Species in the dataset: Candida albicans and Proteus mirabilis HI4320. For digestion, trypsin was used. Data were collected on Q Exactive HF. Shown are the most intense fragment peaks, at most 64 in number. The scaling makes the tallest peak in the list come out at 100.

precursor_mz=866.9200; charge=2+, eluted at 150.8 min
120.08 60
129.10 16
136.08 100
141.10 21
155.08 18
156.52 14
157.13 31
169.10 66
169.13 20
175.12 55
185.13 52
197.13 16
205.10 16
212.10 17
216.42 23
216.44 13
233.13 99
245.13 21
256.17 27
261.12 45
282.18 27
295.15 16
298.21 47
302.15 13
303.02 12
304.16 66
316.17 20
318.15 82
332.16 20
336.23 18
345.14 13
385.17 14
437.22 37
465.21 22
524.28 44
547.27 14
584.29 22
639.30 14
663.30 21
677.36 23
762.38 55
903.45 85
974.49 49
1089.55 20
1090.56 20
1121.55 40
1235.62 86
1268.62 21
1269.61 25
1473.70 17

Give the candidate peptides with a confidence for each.
PYGFFFAPELSTSNR (99%)

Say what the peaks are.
[(136.08, "imm. Y"), (233.13, "a2"), (903.45, "y8"), (318.15, "b3"), (169.10, "internal-AP"), (120.08, "imm. F"), (175.12, "y1"), (974.49, "y9"), (261.12, "b2"), (1121.55, "y10"), (437.22, "a4"), (1269.61, "y11 iso1"), (677.36, "y6"), (465.21, "b4"), (141.10, "internal-AP-CO"), (1268.62, "y11"), (295.15, "internal-FF"), (205.10, "internal-GF")]

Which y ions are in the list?
y1, y6, y8, y9, y10 and y11.

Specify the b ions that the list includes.
b2, b3 and b4.

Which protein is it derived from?
D-2-hydroxyglutarate dehydrogenase (PMI1419, B4EX54, Proteus mirabilis), residues 137 to 151.

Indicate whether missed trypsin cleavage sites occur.
The peptide contains none.